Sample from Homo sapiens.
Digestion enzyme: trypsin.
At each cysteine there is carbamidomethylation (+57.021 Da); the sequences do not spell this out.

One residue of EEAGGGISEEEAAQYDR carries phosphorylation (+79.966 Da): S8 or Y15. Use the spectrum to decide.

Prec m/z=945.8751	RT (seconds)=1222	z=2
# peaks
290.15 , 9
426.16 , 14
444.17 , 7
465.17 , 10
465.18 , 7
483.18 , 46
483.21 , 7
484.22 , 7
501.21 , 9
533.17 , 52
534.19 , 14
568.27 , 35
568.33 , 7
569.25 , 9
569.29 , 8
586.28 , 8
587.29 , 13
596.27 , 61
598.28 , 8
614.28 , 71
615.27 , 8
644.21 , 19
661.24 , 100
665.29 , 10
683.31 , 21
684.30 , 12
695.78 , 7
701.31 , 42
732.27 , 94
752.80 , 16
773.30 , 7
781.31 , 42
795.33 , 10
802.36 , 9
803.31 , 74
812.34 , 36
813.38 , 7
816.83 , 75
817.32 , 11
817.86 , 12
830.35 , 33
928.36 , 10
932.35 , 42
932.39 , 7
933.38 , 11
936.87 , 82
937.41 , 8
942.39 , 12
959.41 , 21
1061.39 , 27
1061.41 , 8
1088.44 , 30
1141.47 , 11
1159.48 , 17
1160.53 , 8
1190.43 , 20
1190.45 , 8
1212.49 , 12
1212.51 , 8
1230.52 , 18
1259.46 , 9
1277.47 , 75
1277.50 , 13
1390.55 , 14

Modified at Y15: EEAGGGISEEEAAQY[+79.9663]DR. Checked against y4 at 661.24, y5 at 732.27 and y6 at 803.31: Y15 fits, no fit for S8.

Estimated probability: 0.99
Marked peaks:
y2 290.15
b5-H2O 426.16
b5 444.17
b6-H2O 483.18
y3 533.17
a7 586.28
b7-H2O 596.27
b7 614.28
y4-NH3 644.21
y4 661.24
b8-H2O 683.31
y11²⁺ 695.78
b8 701.31
y5 732.27
y13²⁺ 752.80
y14²⁺ 781.31
a9 802.36
y6 803.31
b9-H2O 812.34
y15²⁺ 816.83
b9 830.35
y7 932.35
prec-H2O²⁺ 936.87
y8 1061.39
b11 1088.44
b12-H2O 1141.47
b12 1159.48
y9 1190.43
b13-H2O 1212.51
b13 1230.52
y10-H2O 1259.46
y10 1277.47
y11 1390.55